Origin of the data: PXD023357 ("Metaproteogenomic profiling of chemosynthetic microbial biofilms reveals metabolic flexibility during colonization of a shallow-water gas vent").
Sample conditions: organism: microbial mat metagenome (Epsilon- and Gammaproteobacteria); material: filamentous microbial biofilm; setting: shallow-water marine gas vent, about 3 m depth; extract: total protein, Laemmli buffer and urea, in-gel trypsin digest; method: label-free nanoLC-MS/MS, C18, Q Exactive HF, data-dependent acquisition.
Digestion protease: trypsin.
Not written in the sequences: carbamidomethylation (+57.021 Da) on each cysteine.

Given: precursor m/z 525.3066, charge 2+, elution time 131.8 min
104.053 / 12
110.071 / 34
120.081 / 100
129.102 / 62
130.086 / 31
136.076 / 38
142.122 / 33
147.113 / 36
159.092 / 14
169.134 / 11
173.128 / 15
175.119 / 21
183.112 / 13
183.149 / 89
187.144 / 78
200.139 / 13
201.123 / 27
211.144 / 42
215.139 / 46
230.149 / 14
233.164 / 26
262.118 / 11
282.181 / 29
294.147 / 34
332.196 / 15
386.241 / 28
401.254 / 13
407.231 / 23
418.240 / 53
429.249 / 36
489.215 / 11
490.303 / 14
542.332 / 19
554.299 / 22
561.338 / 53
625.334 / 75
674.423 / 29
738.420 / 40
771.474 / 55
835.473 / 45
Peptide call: ITPLAFIM[Oxidation]K
Estimated probability: 99%
Precursor mass error: -0.4 ppm | Explained intensity: 80% | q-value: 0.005 | Precursor neutral mass: 1048.599 Da | Residues whose order the peaks leave open: I1-T2
Fragment assignments: 147.113 y(1) | 294.147 y(2) | 407.231 y(3) | 554.299 y(4) | 625.334 y(5) | 738.420 y(6) | 835.473 y(7) | 418.240 y(7)^2+ | 215.139 b(2) | 129.102 y(1)-H2O | 130.086 y(1)-NH3 | 230.149 y(2)-CH4SO | 490.303 y(4)-CH4SO | 561.338 y(5)-CH4SO | 674.423 y(6)-CH4SO | 771.474 y(7)-CH4SO | 386.241 y(7)-CH4SO^2+ | 187.144 a(2) | 183.149 int PL-CO | 211.144 int PL | 282.181 int PLA | 332.196 int LAF | 429.249 int PLAF | 542.332 int PLAFI | 104.053 immonium M | 120.081 immonium F